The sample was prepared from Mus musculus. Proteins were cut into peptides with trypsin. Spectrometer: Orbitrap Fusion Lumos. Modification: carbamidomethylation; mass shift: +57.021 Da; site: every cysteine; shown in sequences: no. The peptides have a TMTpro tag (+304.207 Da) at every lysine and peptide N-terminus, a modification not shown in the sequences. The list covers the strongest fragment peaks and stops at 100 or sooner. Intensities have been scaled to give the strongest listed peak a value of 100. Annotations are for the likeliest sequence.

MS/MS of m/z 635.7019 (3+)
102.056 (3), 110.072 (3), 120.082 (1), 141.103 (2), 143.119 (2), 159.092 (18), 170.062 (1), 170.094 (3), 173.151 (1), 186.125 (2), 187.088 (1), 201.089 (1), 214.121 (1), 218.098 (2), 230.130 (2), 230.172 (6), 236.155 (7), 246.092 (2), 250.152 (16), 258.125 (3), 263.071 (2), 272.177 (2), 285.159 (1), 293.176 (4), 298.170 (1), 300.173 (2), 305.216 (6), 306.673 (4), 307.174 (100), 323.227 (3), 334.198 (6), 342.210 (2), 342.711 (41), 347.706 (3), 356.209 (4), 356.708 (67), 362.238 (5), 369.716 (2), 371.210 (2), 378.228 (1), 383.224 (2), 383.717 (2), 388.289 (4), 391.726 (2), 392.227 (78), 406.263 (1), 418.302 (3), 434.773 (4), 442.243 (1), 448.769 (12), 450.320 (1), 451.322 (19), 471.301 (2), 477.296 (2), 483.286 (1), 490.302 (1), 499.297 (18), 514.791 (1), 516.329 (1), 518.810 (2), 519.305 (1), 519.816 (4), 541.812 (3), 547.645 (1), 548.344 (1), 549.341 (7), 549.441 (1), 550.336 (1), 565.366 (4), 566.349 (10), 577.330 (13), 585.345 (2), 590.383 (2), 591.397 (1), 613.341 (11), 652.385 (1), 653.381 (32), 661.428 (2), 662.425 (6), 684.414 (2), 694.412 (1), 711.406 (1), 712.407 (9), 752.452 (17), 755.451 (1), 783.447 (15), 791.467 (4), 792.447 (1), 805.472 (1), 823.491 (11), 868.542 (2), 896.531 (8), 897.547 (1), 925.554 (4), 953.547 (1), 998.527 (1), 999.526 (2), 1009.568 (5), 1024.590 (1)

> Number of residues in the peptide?
It contains 12 residues.

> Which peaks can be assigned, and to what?
y1: 451.322
y2: 566.349
y3: 653.381
y4: 752.452
y5: 823.491
y6: 1009.568
b1: 362.238
b2: 499.297
b2(2+): 250.152
b3: 613.341
b3(2+): 307.174
b4: 712.407
b4(2+): 356.708
b5: 783.447
b5(2+): 392.227
b6: 896.531
b6(2+): 448.769
b7(2+): 541.812
b8(2+): 577.330
y2-H2O: 548.344
y5-H2O: 805.472
b3-H2O(2+): 298.170
b4-H2O(2+): 347.706
b5-H2O(2+): 383.224
b5-NH3(2+): 383.717
a2: 471.301
a3: 585.345
a4: 684.414
a5: 755.451
a6: 868.542
internal-NV-CO: 186.125
internal-NV: 214.121
internal-WA-CO: 230.130
internal-WA: 258.125
internal-LW-CO: 272.177
internal-NVA: 285.159
internal-LW: 300.173
internal-ALW: 371.210
internal-ALWA: 442.243
imm(H): 110.072
imm(W): 159.092
intact tag: 305.216

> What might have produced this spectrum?
GHNVALWAVSDK (confidence 0.99)

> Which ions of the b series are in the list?
b1, b2, b3, b4, b5, b6, b7 and b8.

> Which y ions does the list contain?
y1, y2, y3, y4, y5 and y6.

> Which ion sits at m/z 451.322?
m/z 451.322 is assigned as y1, that is, the last residue (K), charge 1+.